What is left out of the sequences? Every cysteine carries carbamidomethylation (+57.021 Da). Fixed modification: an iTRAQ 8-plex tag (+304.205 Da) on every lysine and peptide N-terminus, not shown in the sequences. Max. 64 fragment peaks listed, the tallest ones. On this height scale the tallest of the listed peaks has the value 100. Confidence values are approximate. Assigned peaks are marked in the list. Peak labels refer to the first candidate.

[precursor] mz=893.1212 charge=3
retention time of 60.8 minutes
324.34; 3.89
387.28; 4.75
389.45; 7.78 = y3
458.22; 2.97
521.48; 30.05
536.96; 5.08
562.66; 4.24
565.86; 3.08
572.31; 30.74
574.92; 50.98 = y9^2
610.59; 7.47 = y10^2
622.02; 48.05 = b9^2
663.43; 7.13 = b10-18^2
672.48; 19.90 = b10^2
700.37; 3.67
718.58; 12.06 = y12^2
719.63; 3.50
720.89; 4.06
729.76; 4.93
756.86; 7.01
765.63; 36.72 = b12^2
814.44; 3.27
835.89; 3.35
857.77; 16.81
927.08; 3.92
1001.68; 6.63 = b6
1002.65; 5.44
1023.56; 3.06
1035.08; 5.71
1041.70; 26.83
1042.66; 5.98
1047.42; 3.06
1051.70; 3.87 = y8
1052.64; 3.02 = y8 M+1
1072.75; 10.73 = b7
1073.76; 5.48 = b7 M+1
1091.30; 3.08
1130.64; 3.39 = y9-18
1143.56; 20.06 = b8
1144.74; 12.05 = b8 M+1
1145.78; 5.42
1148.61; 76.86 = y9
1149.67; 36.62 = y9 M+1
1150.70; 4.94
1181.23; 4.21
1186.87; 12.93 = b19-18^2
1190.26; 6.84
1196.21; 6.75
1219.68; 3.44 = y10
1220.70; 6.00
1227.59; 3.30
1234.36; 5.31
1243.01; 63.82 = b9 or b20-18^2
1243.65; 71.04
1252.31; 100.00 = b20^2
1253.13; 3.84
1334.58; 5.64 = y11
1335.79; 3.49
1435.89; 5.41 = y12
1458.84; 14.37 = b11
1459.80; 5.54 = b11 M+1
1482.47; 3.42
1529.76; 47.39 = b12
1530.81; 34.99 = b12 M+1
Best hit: ALYEGYAAVTDAPP[Oxidation]ECFLTLR - doubtful; else ALYEGYAAVTDAP[Oxidation]PECFLTLR - doubtful

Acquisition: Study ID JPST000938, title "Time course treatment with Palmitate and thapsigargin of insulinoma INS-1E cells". The sample under study is from Rattus rattus. Experimental condition: material: INS-1E insulinoma cells; strain: INS-1E. Peptides were generated by digestion with trypsin. Mass spectrometer: LTQ Orbitrap Velos. Fragmentation method: CID. Fragments were measured at unit resolution, so match them within 0.5 m/z.